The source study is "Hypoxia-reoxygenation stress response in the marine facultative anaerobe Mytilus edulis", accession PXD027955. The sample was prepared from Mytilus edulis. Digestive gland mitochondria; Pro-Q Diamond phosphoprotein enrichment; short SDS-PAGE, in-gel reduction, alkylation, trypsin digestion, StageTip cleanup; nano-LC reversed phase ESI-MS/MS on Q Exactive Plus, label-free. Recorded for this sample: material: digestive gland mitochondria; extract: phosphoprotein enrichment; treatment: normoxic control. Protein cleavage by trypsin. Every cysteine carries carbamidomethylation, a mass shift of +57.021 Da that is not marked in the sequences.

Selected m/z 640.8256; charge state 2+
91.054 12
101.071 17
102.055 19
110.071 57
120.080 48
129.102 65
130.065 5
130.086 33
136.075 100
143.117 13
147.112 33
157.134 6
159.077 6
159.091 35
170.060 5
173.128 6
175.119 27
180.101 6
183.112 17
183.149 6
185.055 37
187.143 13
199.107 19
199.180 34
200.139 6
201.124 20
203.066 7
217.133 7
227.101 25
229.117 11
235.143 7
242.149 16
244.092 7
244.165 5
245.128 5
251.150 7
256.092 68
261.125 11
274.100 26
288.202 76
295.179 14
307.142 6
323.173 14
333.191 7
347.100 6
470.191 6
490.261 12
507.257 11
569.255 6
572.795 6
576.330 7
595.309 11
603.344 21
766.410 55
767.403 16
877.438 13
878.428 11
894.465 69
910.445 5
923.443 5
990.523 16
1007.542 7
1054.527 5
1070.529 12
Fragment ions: 175.12 y1 +R | 288.20 y2 +I | 490.26 y4 +SD | 603.34 y5 +I | 766.41 y6 +Y | 894.47 y7 +Q | 1007.54 y8 +I | 203.07 b2 +DS | 274.10 b3 +A | 878.43 b8 | 877.44 y7-NH3 | 990.52 y8-NH3 | 185.06 b2-H2O | 256.09 b3-H2O | 159.08 internal SA | 173.13 internal IS-CO | 183.11 internal IS-H2O | 201.12 internal IS | 229.12 internal DI | 242.15 internal IQ | 101.07 immonium Q | 136.08 immonium Y
Proposed sequence: DSAIQYISDIR [firm]
Modifications: none; Elemental formula: C55H89N15O20; Explained intensity: 50%; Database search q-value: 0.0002; Precursor neutral mass: 1279.637 Da; Order not shown by the fragments: D1-S2